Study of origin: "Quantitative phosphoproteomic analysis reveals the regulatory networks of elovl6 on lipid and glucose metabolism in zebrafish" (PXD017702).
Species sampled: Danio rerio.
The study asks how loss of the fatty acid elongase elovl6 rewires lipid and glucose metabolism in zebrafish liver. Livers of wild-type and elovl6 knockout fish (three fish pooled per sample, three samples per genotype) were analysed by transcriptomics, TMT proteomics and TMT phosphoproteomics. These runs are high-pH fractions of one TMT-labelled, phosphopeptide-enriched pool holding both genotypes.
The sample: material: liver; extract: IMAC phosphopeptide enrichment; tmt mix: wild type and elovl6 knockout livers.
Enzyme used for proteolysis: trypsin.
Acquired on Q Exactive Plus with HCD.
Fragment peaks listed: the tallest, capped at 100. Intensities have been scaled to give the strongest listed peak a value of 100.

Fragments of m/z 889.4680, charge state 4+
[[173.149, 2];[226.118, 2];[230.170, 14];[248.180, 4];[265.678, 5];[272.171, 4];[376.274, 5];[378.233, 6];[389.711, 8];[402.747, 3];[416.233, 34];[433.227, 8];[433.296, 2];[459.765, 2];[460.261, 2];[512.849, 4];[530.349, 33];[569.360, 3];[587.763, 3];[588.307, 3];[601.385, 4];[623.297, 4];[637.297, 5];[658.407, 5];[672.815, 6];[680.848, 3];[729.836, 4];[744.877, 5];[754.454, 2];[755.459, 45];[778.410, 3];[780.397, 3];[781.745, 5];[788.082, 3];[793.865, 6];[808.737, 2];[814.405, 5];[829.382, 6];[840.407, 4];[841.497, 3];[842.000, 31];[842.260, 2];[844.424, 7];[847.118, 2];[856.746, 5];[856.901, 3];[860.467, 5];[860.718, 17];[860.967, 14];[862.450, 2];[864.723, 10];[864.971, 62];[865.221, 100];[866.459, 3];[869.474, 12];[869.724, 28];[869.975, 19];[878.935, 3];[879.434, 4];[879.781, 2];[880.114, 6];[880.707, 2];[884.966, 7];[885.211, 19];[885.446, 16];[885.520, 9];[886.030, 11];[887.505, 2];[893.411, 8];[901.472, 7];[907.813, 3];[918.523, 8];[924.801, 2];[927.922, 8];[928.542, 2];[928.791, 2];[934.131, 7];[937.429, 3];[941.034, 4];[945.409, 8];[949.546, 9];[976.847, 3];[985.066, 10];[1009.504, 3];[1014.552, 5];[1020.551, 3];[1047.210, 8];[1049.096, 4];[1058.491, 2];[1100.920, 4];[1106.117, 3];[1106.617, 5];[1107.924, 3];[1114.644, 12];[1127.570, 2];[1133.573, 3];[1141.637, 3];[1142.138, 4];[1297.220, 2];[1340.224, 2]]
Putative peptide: [TMT6plex]-ADHRS[Phospho]SPNVANQAQSPGGK[TMT6plex]PVYPGAPGK[TMT6plex] (70%); [TMT6plex]-ADHRSS[Phospho]PNVANQAQSPGGK[TMT6plex]PVYPGAPGK[TMT6plex] (30%)
The fragments leave the site open.
From protein: Afadin isoform X13 (afdna, A0AC58I673) | Location: 1144-1171 | Taxon: Danio rerio | Measured neutral mass: 3553.843 Da
Ions assigned, assuming the first: y1 +K[TMT6plex] = 376.274, y2 +G = 433.296, y3 +P = 530.349, y3++ = 265.678, y4 +A = 601.385, y5 +G = 658.407, y6 +P = 755.459, y6++ = 378.233, y7 +Y = 918.523, y7++ = 459.765, y9 +PV = 1114.644, y13++ = 842.000, y14++ +S = 885.520, y15++ +Q = 949.546, y16++ +A = 985.066, y17++ +Q = 1049.096, y18++ +N = 1106.117, y19++ +A = 1141.637, y23++ = 1340.224, y26+++ +HRS[Phospho] = 1047.210, b2 +[TMT6plex]-AD = 416.233, b8++ = 587.763, b9++ +V = 637.297, b10++ +A = 672.815, b11++ +N = 729.836, b12++ +Q = 793.865, b13++ +A = 829.382, b14++ +Q = 893.411, b19+++ = 814.405, b21+++ +PV = 879.781, b22+++ +Y = 934.131, y15-NH3++ = 941.034, b5-H3PO4 = 778.410, b5-H3PO4++ = 389.711, b6-H2O = 945.409, b6-H3PO4++ = 433.227, b9-H3PO4++ = 588.307, b11-H3PO4++ = 680.848, b12-H3PO4++ = 744.877, b13-H3PO4++ = 780.397, b14-H3PO4++ = 844.424, b15-H2O++ = 927.922, precursor-H3PO4++++ = 864.971, precursor-H2O++++ = 884.966, precursor-NH3++++ = 885.211, int(PGA) = 226.118, int(PGGK[TMT6plex]) = 569.360, intact tag = 230.170, precursor-H3PO4++++ M+1 = 865.221, b21+++ M+1 = 880.114, y18++ M+1 = 1106.617, y19++ M+1 = 1142.138